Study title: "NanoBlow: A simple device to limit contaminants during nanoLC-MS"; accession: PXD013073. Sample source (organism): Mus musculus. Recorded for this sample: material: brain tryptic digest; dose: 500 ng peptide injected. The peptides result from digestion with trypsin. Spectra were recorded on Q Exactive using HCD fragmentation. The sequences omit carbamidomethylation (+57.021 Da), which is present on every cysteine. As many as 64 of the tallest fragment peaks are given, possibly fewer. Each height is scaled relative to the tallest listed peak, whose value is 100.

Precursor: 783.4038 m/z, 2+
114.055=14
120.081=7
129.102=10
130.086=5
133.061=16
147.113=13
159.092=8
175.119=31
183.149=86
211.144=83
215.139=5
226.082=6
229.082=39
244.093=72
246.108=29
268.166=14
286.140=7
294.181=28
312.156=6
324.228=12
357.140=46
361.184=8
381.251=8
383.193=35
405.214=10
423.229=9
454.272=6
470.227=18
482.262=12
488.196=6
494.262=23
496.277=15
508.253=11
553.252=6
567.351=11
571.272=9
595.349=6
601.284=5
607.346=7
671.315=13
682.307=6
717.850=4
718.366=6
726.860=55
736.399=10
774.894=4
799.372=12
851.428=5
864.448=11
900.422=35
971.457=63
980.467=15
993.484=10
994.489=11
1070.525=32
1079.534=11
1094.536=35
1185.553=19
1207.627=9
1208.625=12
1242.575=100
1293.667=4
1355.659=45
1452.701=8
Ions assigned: y1 175.119, y3 361.184, y4 508.253, y5 671.315, y6 799.372, y7 900.422, y8 971.457, y9 1070.525, y10 1185.553, y11 1242.575, y12 1355.659, y13 1452.701, y13^2 726.860, b2 211.144, b3 324.228, b4 381.251, b5 496.277, b6 595.349, y13-H2O^2 717.850, a2 183.149, a6 567.351, precursor-NH3^2 774.894, int. PIG 268.166, int. IGD 286.140, int. PIGD 383.193, int. PIGDV 482.262, imm F 120.081
Sequences that fit: {"LPIGDVATQYFADR": 0.99}
Theoretical neutral mass: 1564.7886 Da | Precursor error: +2.9 ppm | Bond coverage: 12 of 13 | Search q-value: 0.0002 | Source protein: T-complex protein 1 subunit eta (Cct7, P80313) | Position in protein: 293-306 | Protein's organism: Mus musculus | Residues whose order the peaks leave open: A12-D13